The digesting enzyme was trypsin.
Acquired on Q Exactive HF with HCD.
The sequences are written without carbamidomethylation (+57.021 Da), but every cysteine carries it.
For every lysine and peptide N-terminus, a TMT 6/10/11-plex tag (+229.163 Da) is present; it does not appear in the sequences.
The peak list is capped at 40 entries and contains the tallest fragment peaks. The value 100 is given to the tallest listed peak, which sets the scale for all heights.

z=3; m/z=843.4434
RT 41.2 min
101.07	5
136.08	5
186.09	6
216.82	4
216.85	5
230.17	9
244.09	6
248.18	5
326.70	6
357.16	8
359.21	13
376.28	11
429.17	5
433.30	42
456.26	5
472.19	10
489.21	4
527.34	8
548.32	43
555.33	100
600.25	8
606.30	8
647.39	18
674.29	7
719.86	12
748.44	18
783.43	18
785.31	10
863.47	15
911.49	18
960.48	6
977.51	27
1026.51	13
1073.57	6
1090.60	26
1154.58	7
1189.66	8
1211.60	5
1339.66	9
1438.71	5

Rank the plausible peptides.
EPVPMQDQGQVLNDTVDGK
Assignment confidence: 99%
Alternatives: none found

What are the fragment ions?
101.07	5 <immonium Q>
136.08	5 <n/a>
186.09	6 <internal QG>
216.82	4 <n/a>
216.85	5 <n/a>
230.17	9 <whole tag>
244.09	6 <internal QD>
248.18	5 <n/a>
326.70	6 <n/a>
357.16	8 <internal PMQ>
359.21	13 <b(1)>
376.28	11 <y(1)>
429.17	5 <internal QDQG>
433.30	42 <y(2)>
456.26	5 <n/a>
472.19	10 <internal PMQD>
489.21	4 <n/a>
527.34	8 <a(3)>
548.32	43 <y(3)>
555.33	100 <b(3)>
600.25	8 <internal PMQDQ>
606.30	8 <n/a>
647.39	18 <y(4)>
674.29	7 <n/a>
719.86	12 <n/a>
748.44	18 <y(5)>
783.43	18 <b(5)>
785.31	10 <n/a>
863.47	15 <y(6)>
911.49	18 <b(6)>
960.48	6 <y(7)-NH3>
977.51	27 <y(7)>
1026.51	13 <b(7)>
1073.57	6 <y(8)-NH3>
1090.60	26 <y(8)>
1154.58	7 <b(8)>
1189.66	8 <y(9)>
1211.60	5 <b(9)>
1339.66	9 <b(10)>
1438.71	5 <b(11)>

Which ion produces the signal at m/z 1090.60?
At m/z 1090.60 the ion is y(8), which denotes the last 8 residues (LNDTVDGK), charge 1+.

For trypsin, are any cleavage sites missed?
None were missed.

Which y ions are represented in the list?
y1, y2, y3, y4, y5, y6, y7, y8 and y9.